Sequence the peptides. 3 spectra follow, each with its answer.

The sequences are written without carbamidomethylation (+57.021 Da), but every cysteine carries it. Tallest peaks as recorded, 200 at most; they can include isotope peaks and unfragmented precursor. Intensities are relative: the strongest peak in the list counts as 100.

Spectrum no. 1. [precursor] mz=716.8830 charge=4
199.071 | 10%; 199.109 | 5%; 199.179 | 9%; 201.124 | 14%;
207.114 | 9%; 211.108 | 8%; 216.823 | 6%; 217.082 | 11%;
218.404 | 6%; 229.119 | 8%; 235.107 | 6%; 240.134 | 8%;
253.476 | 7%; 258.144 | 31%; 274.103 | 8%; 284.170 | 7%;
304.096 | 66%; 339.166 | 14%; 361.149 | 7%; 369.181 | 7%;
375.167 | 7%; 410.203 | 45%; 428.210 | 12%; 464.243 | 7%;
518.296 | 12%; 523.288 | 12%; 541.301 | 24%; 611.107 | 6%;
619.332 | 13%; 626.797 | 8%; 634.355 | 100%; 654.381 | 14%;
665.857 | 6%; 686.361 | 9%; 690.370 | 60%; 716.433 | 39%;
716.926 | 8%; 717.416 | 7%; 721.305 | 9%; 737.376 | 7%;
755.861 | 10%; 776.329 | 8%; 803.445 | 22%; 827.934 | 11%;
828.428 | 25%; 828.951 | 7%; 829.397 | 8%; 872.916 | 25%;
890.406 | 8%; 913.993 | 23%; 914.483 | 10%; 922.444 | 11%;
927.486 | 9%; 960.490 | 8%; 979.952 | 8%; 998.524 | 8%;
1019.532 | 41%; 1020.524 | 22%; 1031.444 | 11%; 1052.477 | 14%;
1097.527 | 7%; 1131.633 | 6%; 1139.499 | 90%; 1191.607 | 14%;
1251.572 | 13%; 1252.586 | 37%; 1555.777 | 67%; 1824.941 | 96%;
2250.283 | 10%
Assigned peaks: 634.355 (y5), 1555.777 (y12), 827.934 (y13++ +V), 1824.941 (y15 +GL), 229.119 (b2 +EV), 428.210 (b4 +QA), 541.301 (b5 +L), 654.381 (b6 +I), 927.486 (b9 +SEG), 258.144 (y2-NH3), 211.108 (b2-H2O), 339.166 (b3-H2O), 410.203 (b4-H2O), 523.288 (b5-H2O), 201.124 (a2), 274.103 (internal SEG)
Plausible peptides:
- EVQALISEGIGLVWESYKLDPYVQK | 0.90
Modified residues: none
Theoretical neutral mass: 2863.5008 Da
Intensity explained: 37%
Protein match: Dynein heavy chain, cytoplasmic (NEMVEDRAFT_v1g241316, A7RXA1)
Protein positions: 818-842
Species: Nematostella vectensis
Observed mass: 2863.503 Da

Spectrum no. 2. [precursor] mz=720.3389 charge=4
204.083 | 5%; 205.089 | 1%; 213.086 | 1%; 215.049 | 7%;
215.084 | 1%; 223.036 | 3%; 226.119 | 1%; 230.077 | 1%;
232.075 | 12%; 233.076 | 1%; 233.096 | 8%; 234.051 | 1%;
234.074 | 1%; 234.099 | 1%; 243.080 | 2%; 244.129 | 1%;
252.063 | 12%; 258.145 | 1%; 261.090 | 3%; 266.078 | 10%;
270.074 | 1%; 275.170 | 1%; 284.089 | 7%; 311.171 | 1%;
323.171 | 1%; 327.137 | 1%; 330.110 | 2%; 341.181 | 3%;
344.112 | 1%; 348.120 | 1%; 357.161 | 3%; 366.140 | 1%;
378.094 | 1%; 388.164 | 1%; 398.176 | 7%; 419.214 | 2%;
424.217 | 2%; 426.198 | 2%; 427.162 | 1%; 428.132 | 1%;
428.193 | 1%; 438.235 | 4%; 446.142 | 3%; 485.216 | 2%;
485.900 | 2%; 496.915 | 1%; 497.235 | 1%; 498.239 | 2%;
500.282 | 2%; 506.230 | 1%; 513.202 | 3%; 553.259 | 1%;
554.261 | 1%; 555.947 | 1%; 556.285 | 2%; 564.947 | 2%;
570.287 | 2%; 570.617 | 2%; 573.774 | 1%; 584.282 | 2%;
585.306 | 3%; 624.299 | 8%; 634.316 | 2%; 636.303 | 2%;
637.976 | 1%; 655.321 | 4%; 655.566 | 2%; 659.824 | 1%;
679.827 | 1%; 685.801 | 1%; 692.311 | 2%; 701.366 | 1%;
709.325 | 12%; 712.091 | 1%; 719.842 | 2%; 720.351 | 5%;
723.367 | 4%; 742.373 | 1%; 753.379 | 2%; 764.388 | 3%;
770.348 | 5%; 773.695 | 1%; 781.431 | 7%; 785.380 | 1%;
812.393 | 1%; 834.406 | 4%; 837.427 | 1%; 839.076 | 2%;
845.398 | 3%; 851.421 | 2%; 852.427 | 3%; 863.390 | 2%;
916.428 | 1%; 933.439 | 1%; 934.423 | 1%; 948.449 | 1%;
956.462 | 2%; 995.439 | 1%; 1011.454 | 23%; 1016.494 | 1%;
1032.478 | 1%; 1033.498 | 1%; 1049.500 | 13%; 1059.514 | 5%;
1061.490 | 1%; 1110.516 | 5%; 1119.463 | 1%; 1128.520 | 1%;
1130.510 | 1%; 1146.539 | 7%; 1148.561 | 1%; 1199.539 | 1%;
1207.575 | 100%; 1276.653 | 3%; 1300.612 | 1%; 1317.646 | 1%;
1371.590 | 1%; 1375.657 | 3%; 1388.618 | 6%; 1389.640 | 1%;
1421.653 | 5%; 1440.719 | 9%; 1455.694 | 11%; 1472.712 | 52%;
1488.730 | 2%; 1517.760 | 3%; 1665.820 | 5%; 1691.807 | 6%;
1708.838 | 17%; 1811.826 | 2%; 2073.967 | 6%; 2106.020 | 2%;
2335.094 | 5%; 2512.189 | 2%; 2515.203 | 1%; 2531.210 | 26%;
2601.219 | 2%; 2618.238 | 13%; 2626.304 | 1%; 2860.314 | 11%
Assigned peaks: 327.137 (y3 +GNH), 398.176 (y4 +A), 513.202 (y5 +D), 709.325 (y7 +PV), 837.427 (y8 +K), 419.214 (y8++), 1049.500 (y10 +PD), 1375.657 (y13 +PTQ), 1472.712 (y14 +P), 2106.020 (y19), 2335.094 (y21 +ND), 2531.210 (y23 +PV), 2618.238 (y24 +S), 261.090 (b2 +EM), 348.120 (b3 +S), 1032.478 (y10-NH3), 679.827 (y13-NH3++), 1455.694 (y14-NH3), 2601.219 (y24-NH3), 1300.612 (y24-H2O++), 243.080 (b2-H2O), 330.110 (b3-H2O), 427.162 (b4-H2O), 1388.618 (b12-H2O), 1811.826 (b16-H2O), 233.096 (a2), 311.171 (internal PVN), 341.181 (internal KDP), 424.217 (internal PPTQ), 426.198 (internal PVND), 438.235 (internal KDPP), 234.099 (a2 isotope)
Plausible peptides:
- EMSPVNDFKDKDPPTQPDKPVDAGNH | 0.90
Modified residues: none
Theoretical neutral mass: 2877.3239 Da
Intensity explained: 33%
Protein match: MICOS complex subunit MIC10 (NEMVEDRAFT_v1g211075, A7SEL8)
Protein positions: 118-143
Species: Nematostella vectensis
Observed mass: 2877.326 Da

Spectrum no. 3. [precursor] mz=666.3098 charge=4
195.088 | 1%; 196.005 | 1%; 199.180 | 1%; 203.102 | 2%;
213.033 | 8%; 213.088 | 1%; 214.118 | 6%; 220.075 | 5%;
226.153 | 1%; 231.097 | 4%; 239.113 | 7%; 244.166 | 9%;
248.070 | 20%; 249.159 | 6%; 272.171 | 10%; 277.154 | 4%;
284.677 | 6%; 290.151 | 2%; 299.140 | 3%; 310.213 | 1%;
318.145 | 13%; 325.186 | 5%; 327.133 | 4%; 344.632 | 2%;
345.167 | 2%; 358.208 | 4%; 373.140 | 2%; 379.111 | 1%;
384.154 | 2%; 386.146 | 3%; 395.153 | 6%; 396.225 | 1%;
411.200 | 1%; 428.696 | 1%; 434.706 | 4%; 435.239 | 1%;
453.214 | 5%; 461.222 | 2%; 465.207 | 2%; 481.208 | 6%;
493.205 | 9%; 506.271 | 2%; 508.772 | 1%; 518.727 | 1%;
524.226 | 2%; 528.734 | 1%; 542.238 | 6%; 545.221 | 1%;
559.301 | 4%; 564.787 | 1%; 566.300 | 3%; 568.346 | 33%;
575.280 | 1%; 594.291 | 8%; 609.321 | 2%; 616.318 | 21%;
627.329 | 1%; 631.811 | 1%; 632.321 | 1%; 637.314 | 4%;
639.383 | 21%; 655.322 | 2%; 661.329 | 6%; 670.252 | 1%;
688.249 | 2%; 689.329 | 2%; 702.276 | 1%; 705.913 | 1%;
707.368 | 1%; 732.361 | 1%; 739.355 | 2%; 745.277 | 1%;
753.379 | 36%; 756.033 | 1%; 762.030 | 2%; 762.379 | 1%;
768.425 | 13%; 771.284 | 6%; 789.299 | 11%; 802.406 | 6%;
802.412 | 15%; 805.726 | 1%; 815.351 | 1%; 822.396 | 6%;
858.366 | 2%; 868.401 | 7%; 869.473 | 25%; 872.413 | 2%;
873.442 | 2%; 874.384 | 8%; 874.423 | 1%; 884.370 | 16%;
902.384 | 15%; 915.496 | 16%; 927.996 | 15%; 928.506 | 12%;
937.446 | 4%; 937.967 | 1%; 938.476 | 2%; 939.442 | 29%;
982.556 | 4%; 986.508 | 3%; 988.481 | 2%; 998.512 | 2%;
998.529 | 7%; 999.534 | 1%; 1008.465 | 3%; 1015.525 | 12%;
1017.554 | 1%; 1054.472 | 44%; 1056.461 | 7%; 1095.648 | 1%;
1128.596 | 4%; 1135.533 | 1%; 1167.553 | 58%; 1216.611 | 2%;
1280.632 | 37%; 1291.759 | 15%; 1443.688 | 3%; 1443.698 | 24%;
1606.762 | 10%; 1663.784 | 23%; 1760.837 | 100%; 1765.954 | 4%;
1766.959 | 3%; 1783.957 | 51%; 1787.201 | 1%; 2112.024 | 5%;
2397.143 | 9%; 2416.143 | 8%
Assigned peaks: 272.171 (y2 +PR), 559.301 (y4 +TW), 616.318 (y5 +G), 753.379 (y6 +H), 868.401 (y7 +D), 434.706 (y7++), 939.442 (y8 +A), 1054.472 (y9 +D), 1167.553 (y10 +L), 1280.632 (y11 +L), 1443.698 (y12 +Y), 1606.762 (y13 +Y), 1663.784 (y14 +G), 1760.837 (y15 +P), 2112.024 (y18 +HTL), 805.726 (y21+++ +MAT), 248.070 (b2 +SC), 379.111 (b3 +M), 688.249 (b6 +ATH), 344.632 (b6++), 789.299 (b7 +T), 395.153 (b7++), 902.384 (b8 +L), 1056.461 (b10 +PG), 528.734 (b10++), 461.222 (y8-H2O++), 518.727 (y9-H2O++), 575.280 (y10-H2O++), 631.811 (y11-H2O++), 872.413 (y15-NH3++), 2397.143 (y21-H2O), 771.284 (b7-H2O), 386.146 (b7-H2O++), 884.370 (b8-H2O), 220.075 (a2), 874.384 (a8), 195.088 (internal HG), 239.113 (internal TH), 249.159 (internal YL-CO), 277.154 (internal YL), 299.140 (internal YY-CO), 318.145 (internal PGY), 327.133 (internal YY), 384.154 (internal GYY), 411.200 (internal ATHT), 481.208 (internal PGYY), 594.291 (internal PGYYL)
Plausible peptides:
- SCMATHTLPGYYLLDADHGTWPR | 0.99
Modified residues: only the fixed ones
Theoretical neutral mass: 2661.2104 Da
Intensity explained: 58%
Protein match: 3-keto-disaccharide hydrolase domain-containing protein (NEMVEDRAFT_v1g246689, A7SQ30)
Protein positions: 213-235
Species: Nematostella vectensis
Observed mass: 2661.210 Da

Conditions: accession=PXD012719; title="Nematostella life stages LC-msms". Sample from Nematostella vectensis. The peptides come from proteins digested with trypsin. Acquired on Q Exactive. Charge deconvolution was applied to those fragments whose charge was readable.